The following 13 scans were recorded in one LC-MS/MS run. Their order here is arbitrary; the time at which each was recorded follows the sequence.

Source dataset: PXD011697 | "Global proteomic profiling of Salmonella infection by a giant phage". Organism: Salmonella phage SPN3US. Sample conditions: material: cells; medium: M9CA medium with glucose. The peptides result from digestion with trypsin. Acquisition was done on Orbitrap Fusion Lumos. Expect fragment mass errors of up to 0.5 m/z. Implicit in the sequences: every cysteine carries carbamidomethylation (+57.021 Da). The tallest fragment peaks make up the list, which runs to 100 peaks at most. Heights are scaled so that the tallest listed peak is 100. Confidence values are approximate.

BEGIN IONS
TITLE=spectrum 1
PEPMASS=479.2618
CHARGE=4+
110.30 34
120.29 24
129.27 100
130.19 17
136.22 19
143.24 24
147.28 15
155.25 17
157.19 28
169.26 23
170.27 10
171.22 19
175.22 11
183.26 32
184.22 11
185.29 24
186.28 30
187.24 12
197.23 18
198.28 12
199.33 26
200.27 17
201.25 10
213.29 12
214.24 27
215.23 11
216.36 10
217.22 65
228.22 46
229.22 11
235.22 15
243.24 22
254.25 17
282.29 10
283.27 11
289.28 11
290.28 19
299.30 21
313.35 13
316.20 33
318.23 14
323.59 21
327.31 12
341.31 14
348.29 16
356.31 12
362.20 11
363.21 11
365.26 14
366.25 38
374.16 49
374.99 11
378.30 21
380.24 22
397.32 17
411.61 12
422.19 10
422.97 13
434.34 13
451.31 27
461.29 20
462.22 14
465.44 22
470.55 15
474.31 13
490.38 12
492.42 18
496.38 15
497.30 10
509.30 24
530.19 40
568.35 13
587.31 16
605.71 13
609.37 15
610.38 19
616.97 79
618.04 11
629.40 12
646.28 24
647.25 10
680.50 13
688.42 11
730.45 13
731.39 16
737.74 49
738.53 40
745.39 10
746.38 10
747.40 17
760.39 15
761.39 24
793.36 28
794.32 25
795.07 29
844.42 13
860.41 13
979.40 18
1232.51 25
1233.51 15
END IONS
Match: VGGLLGGKPGVSVFHMGSSK
ID confidence: 0.99
Fragment annotation: 110.30 -> imm(H), 129.27 -> a2 or y1-H2O, 147.28 -> y1, 157.19 -> b2, 214.24 -> b3, 327.31 -> b4, 378.30 -> y4, 509.30 -> y5, 530.19 -> y16(3+), 568.35 -> y11(2+), 616.97 -> y12(2+), 646.28 -> y6, 647.25 -> y6+i, 737.74 -> y15(2+), 793.36 -> y7, 979.40 -> y9, 1232.51 -> y12, 1233.51 -> y12+i
RT: 62.7 min

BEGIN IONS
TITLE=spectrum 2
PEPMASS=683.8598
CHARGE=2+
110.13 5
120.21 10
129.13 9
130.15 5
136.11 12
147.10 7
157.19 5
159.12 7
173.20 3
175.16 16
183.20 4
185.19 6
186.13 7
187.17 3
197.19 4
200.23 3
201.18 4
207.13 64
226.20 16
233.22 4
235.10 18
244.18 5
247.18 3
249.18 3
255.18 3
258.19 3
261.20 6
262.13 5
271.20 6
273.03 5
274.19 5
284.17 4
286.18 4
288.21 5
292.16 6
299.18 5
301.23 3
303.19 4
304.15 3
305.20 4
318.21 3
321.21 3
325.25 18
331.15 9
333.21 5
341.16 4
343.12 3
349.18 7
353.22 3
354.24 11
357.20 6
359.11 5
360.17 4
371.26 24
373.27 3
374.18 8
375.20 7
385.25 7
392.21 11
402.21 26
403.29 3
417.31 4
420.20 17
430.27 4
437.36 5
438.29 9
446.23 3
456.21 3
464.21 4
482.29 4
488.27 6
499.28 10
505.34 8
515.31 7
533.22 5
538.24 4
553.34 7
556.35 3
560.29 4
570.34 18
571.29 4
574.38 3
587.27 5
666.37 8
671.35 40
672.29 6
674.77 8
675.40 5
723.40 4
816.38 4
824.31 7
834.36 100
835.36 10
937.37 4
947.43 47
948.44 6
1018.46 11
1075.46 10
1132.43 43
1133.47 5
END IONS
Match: SFGGAIYTAQPVR
ID confidence: 0.99
Fragment annotation: 120.21 -> imm(F), 136.11 -> imm(Y), 175.16 -> y1, 207.13 -> a2, 235.10 -> b2, 292.16 -> b3, 321.21 -> a4, 331.15 -> b4-H2O, 349.18 -> b4, 353.22 -> y3-H2O, 354.24 -> y3-NH3, 371.26 -> y3, 392.21 -> a5, 402.21 -> b5-H2O, 403.29 -> b5-H2O+i, 420.20 -> b5, 482.29 -> y4-NH3, 499.28 -> y4, 515.31 -> b6-H2O, 533.22 -> b6, 553.34 -> y5-NH3, 570.34 -> y5, 571.29 -> y5+i, 671.35 -> y6, 672.29 -> y6+i, 816.38 -> y7-H2O, 834.36 -> y7, 835.36 -> y7+i, 947.43 -> y8, 948.44 -> y8+i, 1018.46 -> y9, 1075.46 -> y10 or b11-H2O, 1132.43 -> y11, 1133.47 -> y11+i
RT: 52.1 min

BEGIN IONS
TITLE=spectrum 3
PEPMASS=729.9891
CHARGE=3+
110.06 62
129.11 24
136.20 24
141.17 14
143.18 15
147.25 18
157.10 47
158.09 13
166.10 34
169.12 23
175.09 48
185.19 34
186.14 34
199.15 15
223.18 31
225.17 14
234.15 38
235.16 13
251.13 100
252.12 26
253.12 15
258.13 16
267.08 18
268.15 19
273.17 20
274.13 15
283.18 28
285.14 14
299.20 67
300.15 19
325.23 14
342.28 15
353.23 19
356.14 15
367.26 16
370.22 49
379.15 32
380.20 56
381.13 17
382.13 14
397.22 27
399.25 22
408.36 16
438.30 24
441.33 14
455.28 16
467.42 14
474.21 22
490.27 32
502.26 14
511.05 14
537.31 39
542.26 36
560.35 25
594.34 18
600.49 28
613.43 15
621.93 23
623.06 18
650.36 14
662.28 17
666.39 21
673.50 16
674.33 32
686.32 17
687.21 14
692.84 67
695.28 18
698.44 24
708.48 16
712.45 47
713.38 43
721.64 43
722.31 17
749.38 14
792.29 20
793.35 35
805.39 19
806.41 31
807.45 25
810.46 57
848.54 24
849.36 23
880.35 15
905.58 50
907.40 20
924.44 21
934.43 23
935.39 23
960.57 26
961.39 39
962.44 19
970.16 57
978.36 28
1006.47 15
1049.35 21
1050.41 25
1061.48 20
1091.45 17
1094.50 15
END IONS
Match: LHELGYECHDESNNPAFR
ID confidence: 0.99
Fragment annotation: 110.06 -> imm(H), 136.20 -> imm(Y), 157.10 -> y1-H2O, 175.09 -> y1, 223.18 -> a2, 251.13 -> b2, 380.20 -> b3, 381.13 -> b3+i, 490.27 -> y4, 805.39 -> y7, 848.54 -> y14(2+), 934.43 -> y8
RT: 47.4 min

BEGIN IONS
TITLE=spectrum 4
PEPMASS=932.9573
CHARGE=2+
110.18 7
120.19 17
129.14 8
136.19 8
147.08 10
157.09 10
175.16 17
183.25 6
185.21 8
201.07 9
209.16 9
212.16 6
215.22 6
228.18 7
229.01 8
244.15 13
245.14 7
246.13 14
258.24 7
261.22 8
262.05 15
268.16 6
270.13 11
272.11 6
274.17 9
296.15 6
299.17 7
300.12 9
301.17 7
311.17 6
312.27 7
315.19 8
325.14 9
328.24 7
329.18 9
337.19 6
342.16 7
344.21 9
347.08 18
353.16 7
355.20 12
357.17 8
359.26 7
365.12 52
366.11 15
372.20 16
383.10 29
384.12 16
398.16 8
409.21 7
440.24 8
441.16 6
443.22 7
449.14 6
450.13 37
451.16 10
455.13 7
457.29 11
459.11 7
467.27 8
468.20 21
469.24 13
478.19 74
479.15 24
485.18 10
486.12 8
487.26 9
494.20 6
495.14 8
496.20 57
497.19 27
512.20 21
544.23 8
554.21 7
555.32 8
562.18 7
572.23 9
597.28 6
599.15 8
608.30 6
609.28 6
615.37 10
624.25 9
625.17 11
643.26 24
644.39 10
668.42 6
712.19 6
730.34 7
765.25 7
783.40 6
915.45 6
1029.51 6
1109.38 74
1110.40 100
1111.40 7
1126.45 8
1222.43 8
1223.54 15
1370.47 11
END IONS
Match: [-17.0265]-QPSSLFIPMAWQSFSR
ID confidence: 0.99
Fragment annotation: 157.09 -> y1-H2O, 175.16 -> y1, 209.16 -> b2, 244.15 -> y2-H2O, 262.05 -> y2, 268.16 -> a3, 296.15 -> b3, 355.20 -> a4, 365.12 -> b4-H2O, 383.10 -> b4, 409.21 -> y3, 468.20 -> a5, 478.19 -> b5-H2O, 496.20 -> y4 or b5, 555.32 -> y9(2+), 624.25 -> y5, 625.17 -> b6-H2O, 643.26 -> b6, 644.39 -> b6+i, 1109.38 -> y9, 1222.43 -> y10, 1223.54 -> b11-H2O
RT: 107.5 min

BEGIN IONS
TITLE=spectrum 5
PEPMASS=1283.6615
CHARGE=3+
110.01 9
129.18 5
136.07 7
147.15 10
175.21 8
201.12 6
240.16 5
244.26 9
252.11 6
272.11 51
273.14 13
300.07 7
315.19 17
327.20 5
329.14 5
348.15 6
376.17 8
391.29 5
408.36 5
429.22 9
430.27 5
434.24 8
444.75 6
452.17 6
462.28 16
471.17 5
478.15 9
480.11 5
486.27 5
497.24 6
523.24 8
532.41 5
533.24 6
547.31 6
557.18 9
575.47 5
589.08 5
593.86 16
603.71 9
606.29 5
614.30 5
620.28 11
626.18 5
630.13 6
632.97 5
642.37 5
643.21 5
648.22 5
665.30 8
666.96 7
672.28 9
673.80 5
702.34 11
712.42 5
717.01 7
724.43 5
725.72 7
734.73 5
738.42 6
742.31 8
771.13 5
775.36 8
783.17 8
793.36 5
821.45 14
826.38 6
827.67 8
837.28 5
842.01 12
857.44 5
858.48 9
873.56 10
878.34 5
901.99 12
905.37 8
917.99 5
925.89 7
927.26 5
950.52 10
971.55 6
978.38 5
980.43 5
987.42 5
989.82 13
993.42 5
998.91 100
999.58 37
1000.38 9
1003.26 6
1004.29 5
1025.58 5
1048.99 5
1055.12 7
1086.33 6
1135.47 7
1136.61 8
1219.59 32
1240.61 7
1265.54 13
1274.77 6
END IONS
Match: ADLEKPTAYNTYTITGLPPGPIASPSEASLQAAAHPAK
ID confidence: 0.99
Fragment annotation: 110.01 -> imm(H), 136.07 -> imm(Y), 147.15 -> y1, 201.12 -> y2-NH3, 272.11 -> a3, 315.19 -> y3, 429.22 -> b4, 434.24 -> y4-H2O, 523.24 -> y5, 557.18 -> b5, 665.30 -> y7, 738.42 -> b7-NH3, 775.36 -> y8-H2O, 793.36 -> y8, 826.38 -> b8, 842.01 -> b15(2+), 873.56 -> y18(2+), 901.99 -> y19(2+), 950.52 -> y20(2+), 971.55 -> b9-H2O, 998.91 -> y21(2+)
RT: 75.5 min

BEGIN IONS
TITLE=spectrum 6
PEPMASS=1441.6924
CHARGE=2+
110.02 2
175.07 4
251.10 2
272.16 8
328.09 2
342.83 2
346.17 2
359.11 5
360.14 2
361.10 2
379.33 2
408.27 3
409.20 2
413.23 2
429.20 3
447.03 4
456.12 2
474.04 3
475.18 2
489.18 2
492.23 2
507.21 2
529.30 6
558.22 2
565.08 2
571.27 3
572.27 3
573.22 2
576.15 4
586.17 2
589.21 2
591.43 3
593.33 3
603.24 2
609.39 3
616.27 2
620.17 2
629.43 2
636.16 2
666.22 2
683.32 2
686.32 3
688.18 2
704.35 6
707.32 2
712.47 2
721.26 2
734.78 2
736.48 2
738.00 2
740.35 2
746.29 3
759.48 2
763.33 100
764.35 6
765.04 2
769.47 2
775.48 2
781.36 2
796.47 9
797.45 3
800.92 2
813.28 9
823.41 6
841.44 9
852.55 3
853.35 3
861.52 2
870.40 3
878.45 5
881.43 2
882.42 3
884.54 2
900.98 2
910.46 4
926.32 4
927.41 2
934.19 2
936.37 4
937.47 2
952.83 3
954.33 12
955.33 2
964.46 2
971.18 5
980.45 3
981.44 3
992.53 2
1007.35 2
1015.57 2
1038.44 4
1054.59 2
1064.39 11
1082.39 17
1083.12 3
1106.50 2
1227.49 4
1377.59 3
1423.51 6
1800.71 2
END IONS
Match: TPFTEQHLQPFETVYGEDPHGLSPR
ID confidence: 0.99
Fragment annotation: 110.02 -> imm(H), 175.07 -> y1, 272.16 -> y2, 328.09 -> b3-H2O, 359.11 -> y3, 429.20 -> b4-H2O, 447.03 -> b4, 529.30 -> y5, 576.15 -> b5, 686.32 -> b6-H2O, 704.35 -> b6, 746.29 -> y7-NH3, 763.33 -> y7, 764.35 -> y7+i, 813.28 -> a7, 823.41 -> b7-H2O, 841.44 -> b7, 852.55 -> y15(2+), 878.45 -> y8, 926.32 -> a8, 936.37 -> b8-H2O, 954.33 -> b8, 955.33 -> b8+i, 1064.39 -> y10, 1082.39 -> b9, 1227.49 -> y11
RT: 71.6 min

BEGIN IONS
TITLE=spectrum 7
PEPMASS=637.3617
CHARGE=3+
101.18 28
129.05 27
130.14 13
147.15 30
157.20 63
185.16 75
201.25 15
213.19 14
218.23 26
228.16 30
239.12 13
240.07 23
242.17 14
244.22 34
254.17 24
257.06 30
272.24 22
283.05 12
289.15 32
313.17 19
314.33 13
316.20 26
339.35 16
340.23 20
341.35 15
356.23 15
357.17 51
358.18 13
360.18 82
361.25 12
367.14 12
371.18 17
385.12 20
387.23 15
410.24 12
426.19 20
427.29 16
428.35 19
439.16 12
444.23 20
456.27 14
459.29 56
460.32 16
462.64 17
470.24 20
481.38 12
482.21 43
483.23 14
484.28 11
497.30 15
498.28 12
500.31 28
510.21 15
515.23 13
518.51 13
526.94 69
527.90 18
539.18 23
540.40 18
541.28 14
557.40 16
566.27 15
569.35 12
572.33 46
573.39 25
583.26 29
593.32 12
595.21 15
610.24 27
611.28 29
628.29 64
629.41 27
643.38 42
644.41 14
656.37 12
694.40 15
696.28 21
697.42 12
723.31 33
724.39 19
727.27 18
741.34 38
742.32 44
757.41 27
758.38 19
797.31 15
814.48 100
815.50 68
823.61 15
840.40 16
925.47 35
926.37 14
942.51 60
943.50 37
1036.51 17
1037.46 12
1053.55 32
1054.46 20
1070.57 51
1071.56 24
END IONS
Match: IASLDQLVQQGNALVAAAK
ID confidence: 0.99
Fragment annotation: 129.05 -> y1-H2O, 147.15 -> y1, 157.20 -> a2, 185.16 -> b2, 218.23 -> y2, 244.22 -> a3, 289.15 -> y3, 360.18 -> y4, 361.25 -> y4+i, 385.12 -> b4, 459.29 -> y5, 460.32 -> y5+i, 482.21 -> b5-H2O, 483.23 -> b5-H2O+i, 500.31 -> b5, 572.33 -> y6, 611.28 -> b6-NH3, 628.29 -> b6, 629.41 -> b6+i, 643.38 -> y7, 644.41 -> y7+i, 741.34 -> b7, 757.41 -> y8, 814.48 -> y9, 815.50 -> y9+i, 840.40 -> b8, 942.51 -> y10, 943.50 -> y10+i, 1070.57 -> y11, 1071.56 -> y11+i
RT: 95.3 min

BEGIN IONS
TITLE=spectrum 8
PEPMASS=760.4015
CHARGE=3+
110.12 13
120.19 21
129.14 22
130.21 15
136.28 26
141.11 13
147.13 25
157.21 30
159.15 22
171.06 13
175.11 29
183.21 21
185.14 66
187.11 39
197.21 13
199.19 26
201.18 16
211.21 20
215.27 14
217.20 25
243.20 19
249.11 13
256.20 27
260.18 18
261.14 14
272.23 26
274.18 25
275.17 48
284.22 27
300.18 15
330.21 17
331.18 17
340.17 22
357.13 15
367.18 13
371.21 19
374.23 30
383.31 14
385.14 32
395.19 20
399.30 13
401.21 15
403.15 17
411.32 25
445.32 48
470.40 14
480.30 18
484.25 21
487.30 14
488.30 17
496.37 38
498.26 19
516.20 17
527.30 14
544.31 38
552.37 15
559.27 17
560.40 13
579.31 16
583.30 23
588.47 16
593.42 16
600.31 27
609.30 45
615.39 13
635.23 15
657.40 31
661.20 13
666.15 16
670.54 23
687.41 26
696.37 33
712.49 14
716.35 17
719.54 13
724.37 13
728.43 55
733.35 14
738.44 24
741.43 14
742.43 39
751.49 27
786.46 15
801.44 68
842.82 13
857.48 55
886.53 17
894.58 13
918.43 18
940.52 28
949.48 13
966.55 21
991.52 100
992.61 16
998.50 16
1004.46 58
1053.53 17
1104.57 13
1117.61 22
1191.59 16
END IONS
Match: LAVCSM[+15.9949]PLEASLPSHSVIVPR
ID confidence: 0.99
Fragment annotation: 110.12 -> imm(H), 157.21 -> a2 or y1-H2O, 175.11 -> y1, 185.14 -> b2, 256.20 -> a3, 272.23 -> y2, 284.22 -> b3, 371.21 -> y3, 484.25 -> y4, 583.30 -> y5, 588.47 -> b11(2+), 670.54 -> y6, 696.37 -> y13(2+), 801.44 -> y15(2+), 894.58 -> y8, 918.43 -> y17(2+), 991.52 -> y9, 992.61 -> y9+i, 998.50 -> y18(2+), 1004.46 -> b19(2+), 1104.57 -> y10, 1191.59 -> y11
RT: 74.6 min

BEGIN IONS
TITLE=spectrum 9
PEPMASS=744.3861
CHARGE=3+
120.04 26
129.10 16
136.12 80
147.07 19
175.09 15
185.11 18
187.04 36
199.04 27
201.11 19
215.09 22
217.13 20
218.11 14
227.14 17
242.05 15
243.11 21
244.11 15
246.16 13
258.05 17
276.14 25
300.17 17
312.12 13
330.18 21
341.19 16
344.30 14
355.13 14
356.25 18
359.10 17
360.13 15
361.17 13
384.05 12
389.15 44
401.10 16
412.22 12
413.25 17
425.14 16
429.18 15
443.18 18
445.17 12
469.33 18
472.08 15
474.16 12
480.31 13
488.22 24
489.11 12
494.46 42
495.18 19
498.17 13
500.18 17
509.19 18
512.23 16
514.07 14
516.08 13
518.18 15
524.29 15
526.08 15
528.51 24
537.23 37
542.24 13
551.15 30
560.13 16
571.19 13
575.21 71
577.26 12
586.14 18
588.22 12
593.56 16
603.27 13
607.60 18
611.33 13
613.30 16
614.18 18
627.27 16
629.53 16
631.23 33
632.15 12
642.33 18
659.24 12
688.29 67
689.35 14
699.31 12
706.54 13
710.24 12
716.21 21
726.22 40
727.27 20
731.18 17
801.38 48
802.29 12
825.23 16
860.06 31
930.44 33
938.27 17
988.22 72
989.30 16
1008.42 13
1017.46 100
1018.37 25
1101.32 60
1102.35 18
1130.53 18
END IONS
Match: YSDEHVEQLLSELLSVLEK
ID confidence: 0.99
Fragment annotation: 136.12 -> imm(Y), 147.07 -> y1, 258.05 -> y2-H2O, 276.14 -> y2, 389.15 -> y3, 488.22 -> y4, 494.46 -> b8(2+), 509.19 -> y9(2+), 551.15 -> b9(2+), 575.21 -> y5, 607.60 -> b10(2+), 688.29 -> y6, 689.35 -> y6+i, 731.18 -> b6, 801.38 -> y7, 802.29 -> y7+i, 860.06 -> y15-H2O(2+) or b7, 930.44 -> y8, 988.22 -> b8, 989.30 -> b8+i, 1017.46 -> y9, 1018.37 -> y9+i, 1101.32 -> b9, 1102.35 -> b9+i, 1130.53 -> y10
RT: 130.8 min

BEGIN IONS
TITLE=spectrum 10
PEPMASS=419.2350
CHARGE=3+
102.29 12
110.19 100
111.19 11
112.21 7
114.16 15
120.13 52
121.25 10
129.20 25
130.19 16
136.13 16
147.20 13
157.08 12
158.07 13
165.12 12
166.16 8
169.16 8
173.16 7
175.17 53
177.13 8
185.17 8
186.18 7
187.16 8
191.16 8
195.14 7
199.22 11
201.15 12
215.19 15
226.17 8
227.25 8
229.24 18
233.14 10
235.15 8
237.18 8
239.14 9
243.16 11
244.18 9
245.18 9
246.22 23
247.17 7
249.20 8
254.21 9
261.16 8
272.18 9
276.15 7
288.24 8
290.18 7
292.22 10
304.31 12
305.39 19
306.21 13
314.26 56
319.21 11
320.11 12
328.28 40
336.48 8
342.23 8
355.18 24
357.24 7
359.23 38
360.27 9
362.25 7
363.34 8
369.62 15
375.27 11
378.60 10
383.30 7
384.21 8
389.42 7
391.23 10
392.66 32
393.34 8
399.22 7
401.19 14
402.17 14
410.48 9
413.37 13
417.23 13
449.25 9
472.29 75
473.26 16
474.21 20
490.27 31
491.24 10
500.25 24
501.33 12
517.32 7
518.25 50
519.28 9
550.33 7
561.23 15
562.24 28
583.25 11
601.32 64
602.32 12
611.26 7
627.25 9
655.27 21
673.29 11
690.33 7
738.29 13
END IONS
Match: RPYTHELIAR
ID confidence: 0.99
Fragment annotation: 110.19 -> imm(H), 136.13 -> imm(Y), 157.08 -> y1-H2O, 158.07 -> y1-NH3, 175.17 -> y1, 226.17 -> a2, 246.22 -> y2, 254.21 -> b2, 328.28 -> b5(2+), 342.23 -> y3-NH3, 359.23 -> y3, 360.27 -> y3+i, 369.62 -> y6(2+), 392.66 -> b6(2+), 399.22 -> b3-H2O, 417.23 -> b3, 449.25 -> b7(2+), 472.29 -> y4, 473.26 -> y4+i, 490.27 -> a4, 500.25 -> b4-H2O, 518.25 -> b4, 519.28 -> b4+i, 550.33 -> y9(2+), 601.32 -> y5, 602.32 -> y5+i, 655.27 -> b5
RT: 36.7 min

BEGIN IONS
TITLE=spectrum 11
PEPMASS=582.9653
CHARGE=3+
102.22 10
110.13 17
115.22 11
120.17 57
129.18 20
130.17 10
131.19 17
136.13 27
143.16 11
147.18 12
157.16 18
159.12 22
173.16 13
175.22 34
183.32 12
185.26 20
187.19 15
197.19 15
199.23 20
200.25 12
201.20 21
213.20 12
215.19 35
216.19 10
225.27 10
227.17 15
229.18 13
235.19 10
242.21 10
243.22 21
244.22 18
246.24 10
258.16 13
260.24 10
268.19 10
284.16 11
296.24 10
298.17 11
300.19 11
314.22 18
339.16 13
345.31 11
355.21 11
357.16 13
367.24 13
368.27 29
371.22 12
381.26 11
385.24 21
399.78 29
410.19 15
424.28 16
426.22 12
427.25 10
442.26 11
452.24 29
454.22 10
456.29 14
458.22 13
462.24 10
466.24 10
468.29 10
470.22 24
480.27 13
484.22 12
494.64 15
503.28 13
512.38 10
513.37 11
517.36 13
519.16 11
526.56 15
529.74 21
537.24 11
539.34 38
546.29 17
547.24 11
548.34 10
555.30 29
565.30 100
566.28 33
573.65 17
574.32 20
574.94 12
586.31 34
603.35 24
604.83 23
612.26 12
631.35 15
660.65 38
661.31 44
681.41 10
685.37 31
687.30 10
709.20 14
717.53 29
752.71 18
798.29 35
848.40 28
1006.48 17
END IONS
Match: ELALDFFIHDGGVASR
ID confidence: 0.99
Fragment annotation: 110.13 -> imm(H), 120.17 -> imm(F), 175.22 -> y1, 215.19 -> a2, 243.22 -> b2, 314.22 -> b3, 399.78 -> y8(2+), 456.29 -> y9(2+), 529.74 -> y10(2+), 546.29 -> y6, 603.35 -> y11(2+), 660.65 -> y12(2+), 661.31 -> y7, 717.53 -> y13(2+), 798.29 -> y8
RT: 94.5 min

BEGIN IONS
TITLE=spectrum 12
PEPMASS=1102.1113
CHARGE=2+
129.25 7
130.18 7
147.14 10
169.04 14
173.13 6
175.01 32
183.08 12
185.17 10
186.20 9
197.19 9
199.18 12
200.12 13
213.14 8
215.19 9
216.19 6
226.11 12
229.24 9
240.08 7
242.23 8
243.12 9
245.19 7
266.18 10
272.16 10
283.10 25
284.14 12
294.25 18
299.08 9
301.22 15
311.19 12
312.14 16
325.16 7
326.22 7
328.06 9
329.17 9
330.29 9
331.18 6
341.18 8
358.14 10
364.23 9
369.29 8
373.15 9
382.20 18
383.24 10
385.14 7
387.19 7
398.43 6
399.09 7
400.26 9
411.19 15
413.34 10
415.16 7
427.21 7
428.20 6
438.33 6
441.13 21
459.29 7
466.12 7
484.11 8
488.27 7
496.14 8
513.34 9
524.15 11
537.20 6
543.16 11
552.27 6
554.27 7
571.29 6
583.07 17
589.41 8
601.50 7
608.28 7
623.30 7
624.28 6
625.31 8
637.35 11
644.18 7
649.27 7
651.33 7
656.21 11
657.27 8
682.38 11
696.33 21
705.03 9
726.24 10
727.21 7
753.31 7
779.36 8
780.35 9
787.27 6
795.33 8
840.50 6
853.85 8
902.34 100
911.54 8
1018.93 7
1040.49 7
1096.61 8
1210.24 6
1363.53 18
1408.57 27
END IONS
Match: QATVPPVFPVAGLAEHTISLR
ID confidence: 0.99
Fragment annotation: 175.01 -> y1, 183.08 -> b2-NH3, 200.12 -> b2, 283.10 -> b3-H2O, 301.22 -> b3, 358.14 -> y3-NH3, 382.20 -> b4-H2O, 400.26 -> b4, 488.27 -> y4, 571.29 -> y5-H2O, 589.41 -> y5, 682.38 -> y13(2+), 726.24 -> y6, 840.50 -> b8, 902.34 -> y17(2+), 1096.61 -> y10, 1363.53 -> y13
RT: 89.3 min

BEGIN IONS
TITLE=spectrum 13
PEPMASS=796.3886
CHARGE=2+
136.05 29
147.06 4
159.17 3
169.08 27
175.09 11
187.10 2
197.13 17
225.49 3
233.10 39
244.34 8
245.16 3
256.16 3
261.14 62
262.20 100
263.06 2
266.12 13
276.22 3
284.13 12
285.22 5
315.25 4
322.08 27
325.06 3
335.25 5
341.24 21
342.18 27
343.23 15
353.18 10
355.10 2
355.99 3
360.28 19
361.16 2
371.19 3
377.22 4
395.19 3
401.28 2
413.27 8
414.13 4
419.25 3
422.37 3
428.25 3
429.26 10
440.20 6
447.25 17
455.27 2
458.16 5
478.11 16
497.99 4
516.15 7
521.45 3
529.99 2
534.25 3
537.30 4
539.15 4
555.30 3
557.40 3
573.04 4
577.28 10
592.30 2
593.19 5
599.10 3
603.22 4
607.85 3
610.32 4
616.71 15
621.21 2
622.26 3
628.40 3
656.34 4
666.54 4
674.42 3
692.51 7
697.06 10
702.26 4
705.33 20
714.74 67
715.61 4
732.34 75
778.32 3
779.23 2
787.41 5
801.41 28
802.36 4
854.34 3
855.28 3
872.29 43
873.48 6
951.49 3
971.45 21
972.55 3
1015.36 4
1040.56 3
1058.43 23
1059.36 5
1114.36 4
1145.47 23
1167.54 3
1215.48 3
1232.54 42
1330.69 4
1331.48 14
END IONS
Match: YPVSSSVASHVTDSR
ID confidence: 0.99
Fragment annotation: 175.09 -> y1, 233.10 -> a2, 261.14 -> b2, 262.20 -> y2, 342.18 -> b3-H2O, 360.28 -> b3, 361.16 -> b3+i, 377.22 -> y3, 419.25 -> a4, 429.26 -> b4-H2O, 447.25 -> b4, 478.11 -> y4, 516.15 -> b5-H2O, 534.25 -> b5, 577.28 -> y5, 593.19 -> a6, 603.22 -> b6-H2O, 616.71 -> y12(2+), 621.21 -> b6, 702.26 -> b7-H2O, 714.74 -> y14(2+), 801.41 -> y7, 802.36 -> y7+i, 854.34 -> y8-H2O, 872.29 -> y8, 873.48 -> y8+i, 971.45 -> y9, 972.55 -> y9+i, 1015.36 -> b10, 1040.56 -> y10-H2O, 1058.43 -> y10, 1059.36 -> y10+i, 1145.47 -> y11, 1232.54 -> y12, 1330.69 -> b13, 1331.48 -> y13
RT: 43.0 min